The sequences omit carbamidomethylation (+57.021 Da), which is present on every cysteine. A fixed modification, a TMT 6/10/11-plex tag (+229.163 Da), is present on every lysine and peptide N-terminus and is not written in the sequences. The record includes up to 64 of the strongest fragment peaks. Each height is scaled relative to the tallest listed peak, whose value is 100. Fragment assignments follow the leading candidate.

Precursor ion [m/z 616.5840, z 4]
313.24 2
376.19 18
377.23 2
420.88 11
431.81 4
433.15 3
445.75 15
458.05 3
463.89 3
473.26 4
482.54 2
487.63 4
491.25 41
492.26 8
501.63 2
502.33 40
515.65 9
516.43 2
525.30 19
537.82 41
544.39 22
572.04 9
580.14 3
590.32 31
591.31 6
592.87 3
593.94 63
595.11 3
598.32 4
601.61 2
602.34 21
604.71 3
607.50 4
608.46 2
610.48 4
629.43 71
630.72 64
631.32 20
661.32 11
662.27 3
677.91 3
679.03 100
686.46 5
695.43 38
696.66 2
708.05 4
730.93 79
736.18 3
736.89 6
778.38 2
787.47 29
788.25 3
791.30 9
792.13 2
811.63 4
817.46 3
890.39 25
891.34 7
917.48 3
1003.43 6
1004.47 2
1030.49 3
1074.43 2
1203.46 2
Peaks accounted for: 376.19 y1+ +K, 491.25 y2+ +D, 431.81 y5++ +HSF, 630.72 y9++, 420.88 y9+++, 695.43 y10++ +E, 730.93 y11++ +A, 787.47 y12++ +I, 525.30 y12+++, 791.30 b5+, 890.39 b6+ +V, 445.75 b6++, 1003.43 b7+ +I, 502.33 b7++, 1074.43 b8+ +A, 537.82 b8++, 1203.46 b9+ +E, 602.34 b9++, 377.23 y1+ M+1, 492.26 y2+ M+1, 792.13 b5+ M+1, 891.34 b6+ M+1, 1004.47 b7+ M+1
Candidates, best first:
- LGFEDVIAEPVTTHSFDK	0.99
Mods: only the fixed ones | Calculated monoisotopic mass: 2462.3099 Da | Bonds covered: 8 of 17 | From protein: Caveolin-2 (CAV2, P51636) | Measured neutral mass: 2462.307 Da

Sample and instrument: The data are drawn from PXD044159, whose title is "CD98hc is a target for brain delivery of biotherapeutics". organism=Homo sapiens. The protease used was trypsin. The fragmentation method was CID, and the measurements were made on Orbitrap Fusion. Fragments were measured at unit resolution, so match them within 0.5 m/z.